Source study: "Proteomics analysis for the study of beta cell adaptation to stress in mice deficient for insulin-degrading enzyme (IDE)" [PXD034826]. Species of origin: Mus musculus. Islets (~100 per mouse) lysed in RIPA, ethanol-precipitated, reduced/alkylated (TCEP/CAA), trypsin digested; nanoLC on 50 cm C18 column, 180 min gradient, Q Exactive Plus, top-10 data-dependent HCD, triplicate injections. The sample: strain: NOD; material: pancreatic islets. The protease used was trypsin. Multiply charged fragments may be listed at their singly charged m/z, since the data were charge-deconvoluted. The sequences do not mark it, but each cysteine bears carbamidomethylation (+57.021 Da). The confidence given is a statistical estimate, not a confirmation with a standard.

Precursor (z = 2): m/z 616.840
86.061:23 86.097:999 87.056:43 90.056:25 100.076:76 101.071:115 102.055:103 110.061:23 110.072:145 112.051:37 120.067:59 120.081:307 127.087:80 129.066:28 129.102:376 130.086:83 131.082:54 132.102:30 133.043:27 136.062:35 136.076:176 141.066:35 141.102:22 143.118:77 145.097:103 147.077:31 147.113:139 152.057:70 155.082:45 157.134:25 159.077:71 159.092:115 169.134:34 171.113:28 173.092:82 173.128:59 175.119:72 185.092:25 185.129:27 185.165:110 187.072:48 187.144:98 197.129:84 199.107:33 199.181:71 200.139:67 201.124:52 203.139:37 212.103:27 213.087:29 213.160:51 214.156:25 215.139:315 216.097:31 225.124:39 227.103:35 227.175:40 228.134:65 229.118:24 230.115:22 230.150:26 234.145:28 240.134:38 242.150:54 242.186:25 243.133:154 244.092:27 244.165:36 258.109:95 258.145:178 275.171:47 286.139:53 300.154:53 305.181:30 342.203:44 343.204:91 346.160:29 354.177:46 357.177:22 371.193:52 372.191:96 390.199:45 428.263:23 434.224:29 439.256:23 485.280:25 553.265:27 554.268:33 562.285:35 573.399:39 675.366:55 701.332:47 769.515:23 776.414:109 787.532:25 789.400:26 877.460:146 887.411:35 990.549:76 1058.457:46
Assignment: ELLTTLQEASK
Chance of being right: 0.99
Intensity explained: 40%
Cleavages seen: 9 of 10
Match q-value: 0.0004
From protein: Tetratricopeptide repeat protein 38 (Ttc38, A3KMP2)
Neutral mass: 1231.665 Da
Peak assignments: 86.097 -> L/I immonium, 101.071 -> Q immonium, 102.055 -> a1, 129.102 -> y1-H2O, 130.086 -> y1-NH3, 147.113 -> y1, 215.139 -> a2, 225.124 -> b2-H2O, 234.145 -> y2, 243.133 -> b2, 305.181 -> y3, 371.193 -> int(LQE), 434.224 -> y4, 439.256 -> b4-H2O, 562.285 -> y5, 675.366 -> y6, 776.414 -> y7, 877.460 -> y8, 990.549 -> y9